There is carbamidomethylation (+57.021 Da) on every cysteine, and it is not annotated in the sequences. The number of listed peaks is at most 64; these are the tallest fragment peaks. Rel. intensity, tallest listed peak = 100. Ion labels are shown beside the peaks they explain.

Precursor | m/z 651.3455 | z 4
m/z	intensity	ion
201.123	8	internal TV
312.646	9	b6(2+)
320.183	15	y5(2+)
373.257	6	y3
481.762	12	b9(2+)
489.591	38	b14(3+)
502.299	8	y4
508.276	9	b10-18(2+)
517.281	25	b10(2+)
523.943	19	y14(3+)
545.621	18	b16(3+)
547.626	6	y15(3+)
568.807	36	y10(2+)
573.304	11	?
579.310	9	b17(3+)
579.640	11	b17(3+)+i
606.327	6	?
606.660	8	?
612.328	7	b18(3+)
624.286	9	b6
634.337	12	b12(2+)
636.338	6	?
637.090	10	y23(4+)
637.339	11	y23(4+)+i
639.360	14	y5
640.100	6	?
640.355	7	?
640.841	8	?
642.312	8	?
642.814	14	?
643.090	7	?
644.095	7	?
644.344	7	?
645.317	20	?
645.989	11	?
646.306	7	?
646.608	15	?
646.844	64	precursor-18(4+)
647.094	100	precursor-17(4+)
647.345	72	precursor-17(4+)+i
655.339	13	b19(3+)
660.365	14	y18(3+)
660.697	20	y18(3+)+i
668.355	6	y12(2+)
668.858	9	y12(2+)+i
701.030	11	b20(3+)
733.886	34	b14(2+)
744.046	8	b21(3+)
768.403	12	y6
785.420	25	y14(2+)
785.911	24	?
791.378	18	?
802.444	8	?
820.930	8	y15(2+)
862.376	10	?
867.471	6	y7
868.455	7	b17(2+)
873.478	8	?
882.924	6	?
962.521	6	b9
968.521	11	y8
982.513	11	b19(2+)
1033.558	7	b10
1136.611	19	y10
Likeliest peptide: GREGHSPLKAPHAQPATVEHEVVR, 90%
PTMs: none | Monoisotopic mass: 2601.3524 Da | Explained intensity: 77% | Observed mass: 2601.353 Da | Order taken from the database: R2-S6, P7-K9, P11-H12, A13-Q14, P15-A16, V22-R24

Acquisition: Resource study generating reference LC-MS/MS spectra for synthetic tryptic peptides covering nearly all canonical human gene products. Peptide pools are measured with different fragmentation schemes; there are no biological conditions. Recorded for this sample: run type: standard. Fragmentation was carried out by HCD. No biological sample was used; the peptides were synthesised.